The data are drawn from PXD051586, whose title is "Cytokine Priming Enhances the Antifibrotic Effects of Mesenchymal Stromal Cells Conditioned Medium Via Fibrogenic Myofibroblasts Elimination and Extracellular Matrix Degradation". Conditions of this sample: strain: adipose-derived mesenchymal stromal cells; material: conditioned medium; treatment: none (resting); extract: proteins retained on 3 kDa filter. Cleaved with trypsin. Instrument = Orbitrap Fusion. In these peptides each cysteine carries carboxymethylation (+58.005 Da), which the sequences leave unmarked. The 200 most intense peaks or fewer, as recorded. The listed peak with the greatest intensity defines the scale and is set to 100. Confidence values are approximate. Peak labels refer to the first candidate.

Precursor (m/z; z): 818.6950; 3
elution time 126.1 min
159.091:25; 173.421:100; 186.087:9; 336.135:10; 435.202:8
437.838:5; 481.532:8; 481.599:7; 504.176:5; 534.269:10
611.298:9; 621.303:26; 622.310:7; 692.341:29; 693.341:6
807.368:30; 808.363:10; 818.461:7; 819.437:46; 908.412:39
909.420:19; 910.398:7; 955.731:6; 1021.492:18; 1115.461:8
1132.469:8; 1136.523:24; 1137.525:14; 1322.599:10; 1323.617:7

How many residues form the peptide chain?
It has 21 residues.

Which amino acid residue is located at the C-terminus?
Arginine (R)

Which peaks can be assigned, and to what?
336.135 is y2 +CR, 435.202 is y3 +V, 534.269 is y4 +V, 621.303 is y5 +S, 692.341 is y6 +A, 807.368 is y7 +D, 908.412 is y8 +T, 1021.492 is y9 +L, 1136.523 is y10 +D, 1322.599 is y11 +W, 186.087 is b2 +GQ, 1132.469 is b10, 611.298 is b6-H2O, 504.176 is internal CDNL, 159.091 is immonium W, 622.310 is y5 iso1, 693.341 is y6 iso1, 909.420 is y8 iso1, 1137.525 is y10 iso1

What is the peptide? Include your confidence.
#1 GQWGTVCDNLWDLTDASVVCR (near certain)

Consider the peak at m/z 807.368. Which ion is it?
That peak, m/z 807.368, is y7: the last 7 residues (DASVVCR), charge 1+.